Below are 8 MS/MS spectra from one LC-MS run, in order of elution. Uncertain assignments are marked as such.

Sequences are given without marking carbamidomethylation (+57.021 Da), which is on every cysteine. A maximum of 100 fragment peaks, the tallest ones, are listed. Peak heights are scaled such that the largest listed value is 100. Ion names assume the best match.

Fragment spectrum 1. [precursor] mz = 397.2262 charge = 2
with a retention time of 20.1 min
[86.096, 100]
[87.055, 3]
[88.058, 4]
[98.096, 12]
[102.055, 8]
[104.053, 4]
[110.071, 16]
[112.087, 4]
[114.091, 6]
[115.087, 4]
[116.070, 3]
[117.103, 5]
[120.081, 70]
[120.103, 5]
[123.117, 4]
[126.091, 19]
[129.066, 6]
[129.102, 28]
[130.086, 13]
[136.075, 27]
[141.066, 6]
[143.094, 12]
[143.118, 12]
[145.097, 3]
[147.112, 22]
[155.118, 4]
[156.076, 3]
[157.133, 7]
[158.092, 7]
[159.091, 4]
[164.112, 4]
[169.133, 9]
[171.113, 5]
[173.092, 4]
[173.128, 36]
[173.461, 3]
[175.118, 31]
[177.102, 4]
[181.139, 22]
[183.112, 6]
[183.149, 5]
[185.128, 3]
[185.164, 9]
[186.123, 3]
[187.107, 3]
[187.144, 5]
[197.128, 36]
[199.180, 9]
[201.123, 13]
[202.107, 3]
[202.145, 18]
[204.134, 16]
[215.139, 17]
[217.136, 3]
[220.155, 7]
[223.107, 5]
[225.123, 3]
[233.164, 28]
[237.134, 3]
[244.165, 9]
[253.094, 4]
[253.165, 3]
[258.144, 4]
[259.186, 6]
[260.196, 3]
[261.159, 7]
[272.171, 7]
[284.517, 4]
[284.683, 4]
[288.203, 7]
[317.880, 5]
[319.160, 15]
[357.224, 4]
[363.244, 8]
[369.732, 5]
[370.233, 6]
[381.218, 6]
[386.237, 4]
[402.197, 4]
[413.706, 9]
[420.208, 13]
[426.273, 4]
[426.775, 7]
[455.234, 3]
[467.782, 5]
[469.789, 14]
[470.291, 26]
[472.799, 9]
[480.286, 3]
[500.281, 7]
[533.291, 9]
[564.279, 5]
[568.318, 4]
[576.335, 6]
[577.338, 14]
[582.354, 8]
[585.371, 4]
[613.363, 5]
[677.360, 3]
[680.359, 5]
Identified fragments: 147.112 [y1], 204.134 [y2], 319.160 [y3], 420.208 [y4], 533.291 [y5], 680.359 [y6], 261.159 [b2], 129.102 [y1-H2O], 130.086 [y1-NH3], 186.123 [y2-H2O], 187.107 [y2-NH3], 402.197 [y4-H2O], 258.144 [y5-H2O^2], 233.164 [a2], 86.096 [Imm-L/I], 120.081 [Imm-F]
Peptide call: IFITN[Deamidated]GK
Certainty: highly likely, 95%

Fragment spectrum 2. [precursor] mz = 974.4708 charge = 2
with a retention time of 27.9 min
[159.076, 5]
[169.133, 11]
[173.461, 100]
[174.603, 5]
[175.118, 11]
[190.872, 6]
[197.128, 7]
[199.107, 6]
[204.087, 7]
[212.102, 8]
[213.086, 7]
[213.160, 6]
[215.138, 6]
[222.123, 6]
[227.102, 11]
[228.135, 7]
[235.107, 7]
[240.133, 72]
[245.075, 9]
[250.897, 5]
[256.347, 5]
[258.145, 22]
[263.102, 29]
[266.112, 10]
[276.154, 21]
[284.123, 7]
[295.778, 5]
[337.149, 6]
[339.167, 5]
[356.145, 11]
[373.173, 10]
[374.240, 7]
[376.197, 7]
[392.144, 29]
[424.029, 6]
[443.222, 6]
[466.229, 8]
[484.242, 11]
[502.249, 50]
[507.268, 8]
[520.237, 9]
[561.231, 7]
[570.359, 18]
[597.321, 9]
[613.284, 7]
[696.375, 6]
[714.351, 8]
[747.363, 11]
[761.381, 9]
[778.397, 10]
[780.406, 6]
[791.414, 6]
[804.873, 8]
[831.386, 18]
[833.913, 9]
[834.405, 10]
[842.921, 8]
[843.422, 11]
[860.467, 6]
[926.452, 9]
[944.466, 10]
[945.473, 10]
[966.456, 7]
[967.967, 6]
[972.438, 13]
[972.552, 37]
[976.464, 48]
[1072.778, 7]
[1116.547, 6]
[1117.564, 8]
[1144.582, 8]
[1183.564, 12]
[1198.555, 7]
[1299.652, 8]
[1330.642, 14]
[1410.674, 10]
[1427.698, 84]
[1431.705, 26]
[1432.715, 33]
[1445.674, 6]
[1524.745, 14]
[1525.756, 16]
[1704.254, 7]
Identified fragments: 276.154 [y2], 502.249 [y4], 831.386 [y7], 944.466 [y8], 1144.582 [y10], 1330.642 [y12], 1427.698 [y13], 714.351 [y13^2], 778.397 [y14^2], 842.921 [y15^2], 263.102 [b2], 392.144 [b3], 520.237 [b4], 1116.547 [b10], 1445.674 [b13], 258.145 [y2-H2O], 484.242 [y4-H2O], 613.284 [y5-NH3], 926.452 [y8-H2O], 1410.674 [y13-NH3], 833.913 [y15-H2O^2], 834.405 [y15-NH3^2], 235.107 [a2], 266.112 [int PGE-H2O], 284.123 [int PGE], 356.145 [int PEE], 373.173 [int DEK], 443.222 [int ISNQ], 597.321 [int PGESII], 843.422 [y15^2 isotope], 945.473 [y8 isotope]
Peptide call: FDEKPGESIISNQPEEK with an M+1 precursor
Certainty: almost certain, 99%

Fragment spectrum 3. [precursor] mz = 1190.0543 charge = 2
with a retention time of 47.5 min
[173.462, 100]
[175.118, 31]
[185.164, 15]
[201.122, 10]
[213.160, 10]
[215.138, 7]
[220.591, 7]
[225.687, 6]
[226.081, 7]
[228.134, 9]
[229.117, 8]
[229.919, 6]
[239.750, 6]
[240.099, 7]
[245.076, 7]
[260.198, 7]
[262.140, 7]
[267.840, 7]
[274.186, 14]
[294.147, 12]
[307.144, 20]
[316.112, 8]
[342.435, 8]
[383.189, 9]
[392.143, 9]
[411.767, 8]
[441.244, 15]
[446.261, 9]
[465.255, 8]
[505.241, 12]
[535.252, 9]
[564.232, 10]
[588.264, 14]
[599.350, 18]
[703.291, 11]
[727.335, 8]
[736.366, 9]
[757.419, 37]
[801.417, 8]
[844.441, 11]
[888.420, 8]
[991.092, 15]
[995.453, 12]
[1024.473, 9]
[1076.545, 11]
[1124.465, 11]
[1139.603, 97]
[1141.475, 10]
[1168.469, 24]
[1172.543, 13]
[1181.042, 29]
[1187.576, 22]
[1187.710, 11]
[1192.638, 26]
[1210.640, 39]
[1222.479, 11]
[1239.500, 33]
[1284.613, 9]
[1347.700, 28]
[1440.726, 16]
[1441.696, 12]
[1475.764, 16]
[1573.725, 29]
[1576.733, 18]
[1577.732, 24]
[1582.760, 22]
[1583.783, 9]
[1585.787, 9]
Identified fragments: 175.118 [y1], 274.186 [y2], 599.350 [y5], 757.419 [y7], 1139.603 [y11], 1210.640 [y12], 1347.700 [y13], 1475.764 [y14], 1168.469 [b10], 1239.500 [b11], 1192.638 [y12-H2O], 226.081 [b2-H2O], 1222.479 [b11-NH3], 1181.042 [parent-NH3^2], 383.189 [int PLGD]
Peptide call: NENGEDMLQHAPLGDASPVEVR with an M+1 precursor
Certainty: highly likely, 90%

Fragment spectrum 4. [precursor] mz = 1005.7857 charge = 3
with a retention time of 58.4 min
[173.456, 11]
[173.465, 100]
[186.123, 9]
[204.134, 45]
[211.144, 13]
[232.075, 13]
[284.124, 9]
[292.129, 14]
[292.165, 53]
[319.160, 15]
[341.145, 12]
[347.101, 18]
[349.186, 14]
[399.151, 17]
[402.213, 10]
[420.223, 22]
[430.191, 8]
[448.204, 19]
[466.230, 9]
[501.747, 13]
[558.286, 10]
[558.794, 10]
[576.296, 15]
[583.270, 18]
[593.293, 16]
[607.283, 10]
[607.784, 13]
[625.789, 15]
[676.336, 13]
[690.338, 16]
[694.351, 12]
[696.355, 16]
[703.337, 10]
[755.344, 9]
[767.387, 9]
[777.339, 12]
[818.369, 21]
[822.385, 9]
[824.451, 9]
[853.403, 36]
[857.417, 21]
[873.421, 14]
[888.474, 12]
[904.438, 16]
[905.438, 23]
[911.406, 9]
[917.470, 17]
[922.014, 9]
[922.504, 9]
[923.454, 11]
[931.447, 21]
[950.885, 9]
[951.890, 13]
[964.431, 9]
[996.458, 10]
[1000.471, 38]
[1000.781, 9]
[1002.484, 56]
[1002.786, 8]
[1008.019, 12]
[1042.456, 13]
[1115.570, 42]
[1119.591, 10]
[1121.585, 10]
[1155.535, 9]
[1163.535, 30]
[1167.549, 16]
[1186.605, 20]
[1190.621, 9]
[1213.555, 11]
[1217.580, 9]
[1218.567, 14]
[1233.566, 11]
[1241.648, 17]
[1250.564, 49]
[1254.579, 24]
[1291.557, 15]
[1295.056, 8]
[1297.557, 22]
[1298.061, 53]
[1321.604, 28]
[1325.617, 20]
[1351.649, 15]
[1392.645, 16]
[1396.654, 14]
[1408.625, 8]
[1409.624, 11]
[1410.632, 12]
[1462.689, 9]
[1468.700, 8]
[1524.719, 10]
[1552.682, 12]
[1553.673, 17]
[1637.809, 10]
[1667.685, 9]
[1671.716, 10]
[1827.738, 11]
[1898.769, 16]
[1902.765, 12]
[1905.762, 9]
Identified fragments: 204.134 [y2], 319.160 [y3], 448.204 [y4], 576.296 [y5], 690.338 [y6], 853.403 [y7], 1000.471 [y8], 1163.535 [y9], 1250.564 [y10], 625.789 [y10^2], 1321.604 [y11], 1392.645 [y12], 1552.682 [y13], 1667.685 [y14], 1827.738 [y15], 1898.769 [y16], 1297.557 [y23^2], 292.129 [b3], 420.223 [b4], 703.337 [b7], 818.369 [b8], 931.447 [b9], 466.230 [b9^2], 1002.484 [b10], 501.747 [b10^2], 1115.570 [b11], 558.286 [b11^2], 1186.605 [b12], 186.123 [y2-H2O], 430.191 [y4-H2O], 402.213 [b4-H2O], 284.124 [int PGE], 347.101 [int ACD], 349.186 [int GYK], 399.151 [int PGED], 583.270 [int PGEDIA], 1298.061 [y23^2 isotope], 1553.673 [y13 isotope]
Peptide call: AGYKPGEDIAIACDCAASYFYNKEDGK with an M+2 precursor
Certainty: almost certain, 99%

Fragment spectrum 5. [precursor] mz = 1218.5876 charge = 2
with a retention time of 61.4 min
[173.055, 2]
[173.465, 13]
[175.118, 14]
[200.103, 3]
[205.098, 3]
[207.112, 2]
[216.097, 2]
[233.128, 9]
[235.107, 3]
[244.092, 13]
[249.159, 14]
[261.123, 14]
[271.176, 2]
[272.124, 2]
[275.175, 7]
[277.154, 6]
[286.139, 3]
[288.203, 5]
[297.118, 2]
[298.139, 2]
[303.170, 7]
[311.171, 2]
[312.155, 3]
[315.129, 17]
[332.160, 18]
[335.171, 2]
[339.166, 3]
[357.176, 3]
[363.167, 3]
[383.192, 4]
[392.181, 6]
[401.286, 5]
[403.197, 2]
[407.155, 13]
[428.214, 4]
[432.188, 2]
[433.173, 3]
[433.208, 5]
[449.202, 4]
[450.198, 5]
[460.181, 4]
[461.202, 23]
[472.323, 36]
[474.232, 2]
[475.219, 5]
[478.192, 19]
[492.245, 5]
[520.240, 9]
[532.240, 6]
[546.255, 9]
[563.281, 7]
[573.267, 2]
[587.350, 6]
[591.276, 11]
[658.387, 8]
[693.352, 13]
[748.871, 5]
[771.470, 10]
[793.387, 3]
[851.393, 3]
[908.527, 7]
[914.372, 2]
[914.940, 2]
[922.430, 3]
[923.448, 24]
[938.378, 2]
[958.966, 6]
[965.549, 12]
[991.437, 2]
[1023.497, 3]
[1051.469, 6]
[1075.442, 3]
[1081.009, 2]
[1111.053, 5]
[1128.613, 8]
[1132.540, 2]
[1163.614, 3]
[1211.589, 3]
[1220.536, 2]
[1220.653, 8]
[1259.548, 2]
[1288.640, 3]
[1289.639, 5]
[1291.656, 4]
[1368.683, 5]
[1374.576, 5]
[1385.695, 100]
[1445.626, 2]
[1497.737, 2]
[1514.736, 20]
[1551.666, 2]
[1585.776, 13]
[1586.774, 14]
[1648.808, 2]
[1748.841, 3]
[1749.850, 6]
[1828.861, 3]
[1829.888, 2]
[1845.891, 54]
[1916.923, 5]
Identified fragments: none made
Peptide call: no reliable match

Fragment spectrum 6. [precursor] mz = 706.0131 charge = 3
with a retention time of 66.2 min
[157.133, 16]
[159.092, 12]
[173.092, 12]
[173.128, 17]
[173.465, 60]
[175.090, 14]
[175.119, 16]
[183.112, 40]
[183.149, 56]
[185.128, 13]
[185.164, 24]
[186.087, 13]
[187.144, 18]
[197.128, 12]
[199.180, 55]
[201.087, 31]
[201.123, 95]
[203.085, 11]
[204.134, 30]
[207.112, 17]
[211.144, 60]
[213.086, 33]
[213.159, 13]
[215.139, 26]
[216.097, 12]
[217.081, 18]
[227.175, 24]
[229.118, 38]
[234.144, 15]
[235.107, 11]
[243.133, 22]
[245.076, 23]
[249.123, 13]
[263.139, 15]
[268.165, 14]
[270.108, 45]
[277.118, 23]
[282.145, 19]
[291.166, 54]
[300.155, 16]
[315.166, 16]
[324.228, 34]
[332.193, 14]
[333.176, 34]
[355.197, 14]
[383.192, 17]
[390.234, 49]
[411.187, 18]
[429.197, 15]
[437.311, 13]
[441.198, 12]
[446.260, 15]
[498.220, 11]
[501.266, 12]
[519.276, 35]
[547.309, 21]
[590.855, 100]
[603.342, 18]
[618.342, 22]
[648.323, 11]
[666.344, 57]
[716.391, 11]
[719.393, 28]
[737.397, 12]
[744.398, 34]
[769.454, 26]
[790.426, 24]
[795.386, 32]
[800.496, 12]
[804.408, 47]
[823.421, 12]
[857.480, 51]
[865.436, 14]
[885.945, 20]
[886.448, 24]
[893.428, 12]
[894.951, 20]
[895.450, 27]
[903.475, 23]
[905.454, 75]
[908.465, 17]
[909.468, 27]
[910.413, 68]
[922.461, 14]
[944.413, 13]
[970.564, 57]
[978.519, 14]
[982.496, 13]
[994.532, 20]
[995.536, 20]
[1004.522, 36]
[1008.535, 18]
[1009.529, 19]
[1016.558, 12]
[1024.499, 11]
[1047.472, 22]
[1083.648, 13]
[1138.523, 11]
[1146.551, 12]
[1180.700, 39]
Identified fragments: 333.176 [y3], 446.260 [y4], 547.309 [y5], 618.342 [y6], 719.393 [y7], 790.426 [y8], 905.454 [y9], 1004.522 [y10], 203.085 [b2], 315.166 [y3-H2O], 944.413 [b10-H2O], 175.090 [a2]
Peptide call: MADGTTLGQSFVDATATIGEK with an M+3 precursor
Certainty: highly likely, 90%

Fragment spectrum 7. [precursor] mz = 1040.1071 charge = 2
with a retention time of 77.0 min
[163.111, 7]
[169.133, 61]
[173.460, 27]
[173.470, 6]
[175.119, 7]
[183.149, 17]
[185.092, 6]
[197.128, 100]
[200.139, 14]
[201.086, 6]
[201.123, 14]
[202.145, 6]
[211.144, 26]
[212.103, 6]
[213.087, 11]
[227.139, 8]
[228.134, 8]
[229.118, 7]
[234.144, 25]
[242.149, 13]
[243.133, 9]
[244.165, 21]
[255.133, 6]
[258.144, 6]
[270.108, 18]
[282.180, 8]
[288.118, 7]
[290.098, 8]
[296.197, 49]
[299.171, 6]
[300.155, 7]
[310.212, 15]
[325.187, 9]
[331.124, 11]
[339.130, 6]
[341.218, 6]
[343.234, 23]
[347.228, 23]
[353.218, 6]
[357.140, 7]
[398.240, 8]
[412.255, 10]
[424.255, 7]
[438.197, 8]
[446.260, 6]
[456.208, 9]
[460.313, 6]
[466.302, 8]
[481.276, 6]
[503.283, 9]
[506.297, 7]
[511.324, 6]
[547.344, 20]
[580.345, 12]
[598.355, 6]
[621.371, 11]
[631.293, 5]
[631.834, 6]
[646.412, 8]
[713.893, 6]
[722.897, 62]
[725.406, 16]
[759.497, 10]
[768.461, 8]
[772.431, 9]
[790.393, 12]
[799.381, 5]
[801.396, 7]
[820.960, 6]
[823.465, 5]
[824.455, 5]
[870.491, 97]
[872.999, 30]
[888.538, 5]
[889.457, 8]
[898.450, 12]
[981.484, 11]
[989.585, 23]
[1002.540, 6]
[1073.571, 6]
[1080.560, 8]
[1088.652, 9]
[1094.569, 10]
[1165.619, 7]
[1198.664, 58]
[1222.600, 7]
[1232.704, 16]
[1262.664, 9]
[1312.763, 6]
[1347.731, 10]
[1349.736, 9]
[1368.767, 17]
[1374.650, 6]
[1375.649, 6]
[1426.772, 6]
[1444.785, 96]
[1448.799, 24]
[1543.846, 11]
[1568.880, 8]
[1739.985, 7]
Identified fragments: 446.260 [y4], 790.393 [y8], 889.457 [y9], 1002.540 [y10], 1198.664 [y12], 1368.767 [y14], 1568.880 [y16], 242.149 [b3], 341.218 [b4], 398.240 [b5], 511.324 [b6], 598.355 [b7], 768.461 [b9], 258.144 [y2-H2O], 580.345 [b7-H2O]
Peptide call: AAVVGLSLGIPVIVGATDAVEK
Certainty: highly likely, 90%

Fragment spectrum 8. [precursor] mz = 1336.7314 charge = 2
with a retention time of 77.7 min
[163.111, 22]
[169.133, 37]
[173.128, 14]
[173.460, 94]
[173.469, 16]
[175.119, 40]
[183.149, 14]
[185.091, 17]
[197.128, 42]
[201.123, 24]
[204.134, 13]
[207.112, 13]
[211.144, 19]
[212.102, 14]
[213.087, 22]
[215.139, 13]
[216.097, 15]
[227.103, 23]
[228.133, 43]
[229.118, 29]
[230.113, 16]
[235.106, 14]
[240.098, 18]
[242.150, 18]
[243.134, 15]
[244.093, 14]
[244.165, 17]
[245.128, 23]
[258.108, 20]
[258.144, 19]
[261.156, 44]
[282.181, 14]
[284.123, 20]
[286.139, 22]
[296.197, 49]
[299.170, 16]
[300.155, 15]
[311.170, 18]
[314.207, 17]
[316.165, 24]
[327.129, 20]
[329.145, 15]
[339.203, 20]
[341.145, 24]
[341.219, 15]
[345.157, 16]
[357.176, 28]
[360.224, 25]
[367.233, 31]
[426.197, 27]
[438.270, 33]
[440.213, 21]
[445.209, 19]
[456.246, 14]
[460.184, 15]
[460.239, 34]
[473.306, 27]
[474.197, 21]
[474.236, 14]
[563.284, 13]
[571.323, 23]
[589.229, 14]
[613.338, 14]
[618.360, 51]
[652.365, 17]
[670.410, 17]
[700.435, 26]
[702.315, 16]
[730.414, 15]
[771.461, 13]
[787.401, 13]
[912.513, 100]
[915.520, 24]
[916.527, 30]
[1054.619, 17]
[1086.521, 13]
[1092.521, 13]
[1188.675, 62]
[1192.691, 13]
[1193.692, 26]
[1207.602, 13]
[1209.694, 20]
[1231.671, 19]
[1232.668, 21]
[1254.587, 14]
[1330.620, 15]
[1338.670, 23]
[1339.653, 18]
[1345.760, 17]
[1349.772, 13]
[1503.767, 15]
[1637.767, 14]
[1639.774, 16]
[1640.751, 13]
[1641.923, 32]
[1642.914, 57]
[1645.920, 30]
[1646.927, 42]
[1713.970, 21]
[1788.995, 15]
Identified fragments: 204.134 [y2], 261.156 [y3], 360.224 [y4], 473.306 [y5], 700.435 [y7], 912.513 [y9], 1231.671 [y12], 1641.923 [y16], 229.118 [b2], 357.176 [b3], 787.401 [b7], 426.197 [b4-H2O], 201.123 [a2], 1232.668 [y12 isotope], 1642.914 [y16 isotope]
Peptide call: VEQSFPVVAAPSILGYVPDQVLVGGK with an M+3 precursor
Certainty: highly likely, 90%

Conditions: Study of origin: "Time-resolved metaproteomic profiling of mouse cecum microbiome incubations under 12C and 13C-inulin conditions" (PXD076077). The protease here was trypsin. These are HCD spectra acquired on Orbitrap Fusion.